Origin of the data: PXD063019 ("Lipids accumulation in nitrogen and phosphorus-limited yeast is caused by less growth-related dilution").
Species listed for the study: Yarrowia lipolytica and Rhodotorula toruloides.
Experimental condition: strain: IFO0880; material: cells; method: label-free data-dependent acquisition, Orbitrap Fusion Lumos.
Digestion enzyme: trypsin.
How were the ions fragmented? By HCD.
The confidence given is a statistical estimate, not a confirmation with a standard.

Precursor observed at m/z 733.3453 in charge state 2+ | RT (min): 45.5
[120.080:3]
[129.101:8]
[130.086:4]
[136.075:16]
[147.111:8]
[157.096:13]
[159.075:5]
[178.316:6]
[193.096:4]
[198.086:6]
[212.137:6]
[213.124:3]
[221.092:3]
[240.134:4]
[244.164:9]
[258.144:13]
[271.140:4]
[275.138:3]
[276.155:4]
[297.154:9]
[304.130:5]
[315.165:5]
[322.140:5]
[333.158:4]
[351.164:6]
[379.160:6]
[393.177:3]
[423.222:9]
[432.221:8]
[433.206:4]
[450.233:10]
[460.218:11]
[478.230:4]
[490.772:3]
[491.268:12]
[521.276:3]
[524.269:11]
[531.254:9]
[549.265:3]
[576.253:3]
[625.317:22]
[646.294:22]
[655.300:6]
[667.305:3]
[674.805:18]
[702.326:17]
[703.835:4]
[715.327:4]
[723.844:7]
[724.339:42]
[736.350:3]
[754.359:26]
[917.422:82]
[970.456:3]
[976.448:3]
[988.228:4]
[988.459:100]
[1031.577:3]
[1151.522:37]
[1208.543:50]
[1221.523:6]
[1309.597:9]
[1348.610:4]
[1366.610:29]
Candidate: VGTGYAYETTFEK (0.99)
PTMs: none | Chemical formula: C67H96N14O23 | Matched intensity: 83% | Bond coverage: 12 of 12 | Neutral mass: 1464.676 Da | Stretches of unproven order: none
What each peak is: 120.080 (imm. F), 129.101 (a2+), 130.086 (y1-NH3+), 136.075 (imm. Y), 147.111 (y1+), 157.096 (b2+), 159.075 (internal-GT), 193.096 (internal-GY-CO), 221.092 (internal-GY), 240.134 (b3-H2O+), 258.144 (b3+), 276.155 (y2+), 297.154 (b4-H2O+), 304.130 (internal-TGY-H2O), 315.165 (b4+), 322.140 (internal-TGY), 379.160 (internal-GTGY), 393.177 (internal-TGYA), 423.222 (y3+), 450.233 (a5+), 460.218 (b5-H2O+), 478.230 (b5+), 524.269 (y4+), 531.254 (b6-H2O+), 549.265 (b6+), 625.317 (y5+), 646.294 (y11-H2O++), 655.300 (y11++), 674.805 (y12-H2O++), 724.339 (precursor-H2O++), 736.350 (y6-H2O+), 754.359 (y6+), 917.422 (y7+), 970.456 (y8-H2O+), 988.459 (y8+), 1151.522 (y9+), 1208.543 (y10+), 1309.597 (y11+), 1348.610 (y12-H2O+), 1366.610 (y12+)